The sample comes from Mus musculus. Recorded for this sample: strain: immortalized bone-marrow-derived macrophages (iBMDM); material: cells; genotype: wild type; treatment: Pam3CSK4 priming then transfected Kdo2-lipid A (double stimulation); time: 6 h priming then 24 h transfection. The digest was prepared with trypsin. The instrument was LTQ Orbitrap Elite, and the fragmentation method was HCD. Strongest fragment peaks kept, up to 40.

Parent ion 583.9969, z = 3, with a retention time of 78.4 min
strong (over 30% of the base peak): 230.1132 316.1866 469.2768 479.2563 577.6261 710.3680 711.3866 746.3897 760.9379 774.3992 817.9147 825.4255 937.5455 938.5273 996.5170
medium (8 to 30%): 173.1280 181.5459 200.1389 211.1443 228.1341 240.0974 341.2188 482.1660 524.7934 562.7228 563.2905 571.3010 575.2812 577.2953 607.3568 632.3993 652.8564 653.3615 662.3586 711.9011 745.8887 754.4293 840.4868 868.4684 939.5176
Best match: TQVELLEPPTPELKR
Est. probability: 90%
Precursor mass error: +0.9 ppm | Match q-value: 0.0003 | Protein match: Glycogen [starch] synthase, muscle (Gys1, Q9Z1E4) | Location: 75-89 | Residues the ladder does not order: T1-Q2, V3-E7, P9-R15
Fragment assignments: y7+ (840.49) | y8+ (937.55) | y8++ (469.28) | y13++ (760.94) | b2+ (230.11) | y3-NH3++ (200.14) | y9-H2O++ (524.79)
Another precursor seems to contribute: NLLYVYPQR, 2+, precursor 583.32. Ions: b2+ (228.13) | b3+ (341.22) | y4+ (563.29) | y5+ (662.36) | y6+ (825.43)